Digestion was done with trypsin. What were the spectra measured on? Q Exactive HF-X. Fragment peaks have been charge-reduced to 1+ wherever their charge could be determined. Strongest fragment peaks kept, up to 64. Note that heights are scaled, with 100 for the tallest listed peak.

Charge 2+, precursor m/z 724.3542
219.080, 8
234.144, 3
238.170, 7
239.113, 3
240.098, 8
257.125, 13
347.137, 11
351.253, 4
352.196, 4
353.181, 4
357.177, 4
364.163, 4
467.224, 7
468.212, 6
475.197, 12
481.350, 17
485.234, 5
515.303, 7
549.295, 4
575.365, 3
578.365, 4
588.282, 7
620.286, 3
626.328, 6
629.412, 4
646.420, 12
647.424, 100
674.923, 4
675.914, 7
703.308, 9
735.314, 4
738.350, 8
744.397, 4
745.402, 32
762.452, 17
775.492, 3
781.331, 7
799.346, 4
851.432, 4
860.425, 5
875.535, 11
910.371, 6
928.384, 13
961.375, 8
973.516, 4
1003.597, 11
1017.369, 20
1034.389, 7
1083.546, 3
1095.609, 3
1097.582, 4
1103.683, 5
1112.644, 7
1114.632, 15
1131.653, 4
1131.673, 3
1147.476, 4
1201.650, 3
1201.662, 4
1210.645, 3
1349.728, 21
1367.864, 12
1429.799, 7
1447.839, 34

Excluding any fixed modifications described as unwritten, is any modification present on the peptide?
Yes, this peptide carries phosphorylation on S8, a heavy SILAC label on R11 and a SILAC label on K12.

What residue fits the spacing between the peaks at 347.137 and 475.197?
Gap 128.060: glutamine (Q), residue mass 128.059.

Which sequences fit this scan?
  SMQQLDPS(+79.97)PAR(+6.02)K(+4.03), 0.99

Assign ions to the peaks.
{"b2": 219.080, "internal QQ": 257.125, "b3": 347.137, "internal QLD": 357.177, "b4": 475.197, "y4": 481.350, "internal QQLD": 485.234, "b5": 588.282, "y6-H3PO4": 647.424, "b6": 703.308, "y6": 745.402, "y7-H3PO4": 762.452, "y7": 860.425, "y8-H3PO4": 875.535, "y8": 973.516, "y9-H3PO4": 1003.597, "y10-H3PO4": 1131.653}

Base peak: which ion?
Peak m/z 647.424 -> y6-H3PO4: the last 6 residues (PSPARK), charge 1+ after loss of phosphoric acid.

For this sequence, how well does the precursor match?
The error is +0.2 ppm, given a calculated m/z of 724.3541.

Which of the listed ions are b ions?
b2, b3, b4, b5 and b6.

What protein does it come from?
Kinetochore-associated protein DSN1 homolog (DSN1, Q9H410), residues 324 to 335.